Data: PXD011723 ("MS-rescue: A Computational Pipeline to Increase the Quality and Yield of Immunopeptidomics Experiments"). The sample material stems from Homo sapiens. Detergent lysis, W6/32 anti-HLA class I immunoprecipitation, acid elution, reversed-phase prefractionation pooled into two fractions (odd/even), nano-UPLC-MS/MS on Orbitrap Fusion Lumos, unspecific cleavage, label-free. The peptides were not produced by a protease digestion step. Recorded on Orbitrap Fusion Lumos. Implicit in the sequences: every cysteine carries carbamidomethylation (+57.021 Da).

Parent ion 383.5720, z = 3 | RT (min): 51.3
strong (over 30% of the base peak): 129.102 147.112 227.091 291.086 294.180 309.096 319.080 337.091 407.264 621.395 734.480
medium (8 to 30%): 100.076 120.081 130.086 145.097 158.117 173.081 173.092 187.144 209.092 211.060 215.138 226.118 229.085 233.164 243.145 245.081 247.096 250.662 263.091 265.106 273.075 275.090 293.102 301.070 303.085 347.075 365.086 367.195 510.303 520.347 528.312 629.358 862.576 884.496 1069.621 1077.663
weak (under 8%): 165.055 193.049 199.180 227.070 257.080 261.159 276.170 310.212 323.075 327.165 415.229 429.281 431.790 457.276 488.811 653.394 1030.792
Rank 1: ATNKITIIFK (99%)
Mods: none
Calculated monoisotopic mass: 1147.6965 Da
Error: -2.0 ppm
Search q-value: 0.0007
Taxon: Homo sapiens
Fragment matches: 294.180 y2, 129.102 y1-H2O, 147.112 y1, 621.395 y5, 407.264 y3, 734.480 y6, 120.081 imm F, 145.097 a2, 130.086 y1-NH3, 520.347 y4, 862.576 y7, 528.312 b5, 629.358 b6, 510.303 b5-H2O, 1077.663 y9, 173.092 b2, 276.170 y2-H2O, 457.276 int TNKI, 431.790 y7²⁺, 488.811 y8²⁺, 415.229 b4